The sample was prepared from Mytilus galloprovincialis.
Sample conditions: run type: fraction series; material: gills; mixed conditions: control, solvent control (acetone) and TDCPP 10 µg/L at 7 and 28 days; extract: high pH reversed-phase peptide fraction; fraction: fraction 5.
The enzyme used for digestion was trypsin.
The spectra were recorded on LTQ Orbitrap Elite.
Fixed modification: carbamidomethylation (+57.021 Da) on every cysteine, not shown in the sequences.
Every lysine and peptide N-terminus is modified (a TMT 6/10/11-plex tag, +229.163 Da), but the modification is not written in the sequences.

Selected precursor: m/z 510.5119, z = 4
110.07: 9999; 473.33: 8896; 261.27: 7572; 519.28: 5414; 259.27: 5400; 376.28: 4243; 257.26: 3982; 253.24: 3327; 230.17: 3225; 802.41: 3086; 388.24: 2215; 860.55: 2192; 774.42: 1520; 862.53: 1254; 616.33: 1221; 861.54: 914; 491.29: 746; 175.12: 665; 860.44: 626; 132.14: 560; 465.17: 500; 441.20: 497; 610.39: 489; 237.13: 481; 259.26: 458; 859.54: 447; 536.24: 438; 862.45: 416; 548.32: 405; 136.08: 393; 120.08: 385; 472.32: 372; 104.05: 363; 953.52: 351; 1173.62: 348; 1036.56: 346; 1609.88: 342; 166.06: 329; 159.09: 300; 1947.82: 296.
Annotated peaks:
376.28,y1 +K
473.33,y2 +P
610.39,y3 +H
953.52,y6 +EDV
388.24,b2 +GT
519.28,b3 +M
616.33,b4 +P
802.41,b5 +W
1036.56,y7-CH4SO
1173.62,y8-CH4SO
491.29,a3
774.42,a5
237.13,int. VH
104.05,Imm-M
110.07,Imm-H
159.09,Imm-W
230.17,tag ion
Suggested sequence: GTMPWHM[+15.9949]EDVHPK
Probability correct: 0.99
Modified residues: oxidation on M7 | Share of listed intensity explained: 58% | Cleavages seen: 8 of 12 | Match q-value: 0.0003 | Protein match: thiopurine S-methyltransferase (MGAL_10B062599, A0A8B6DL36) | Residues: 10-22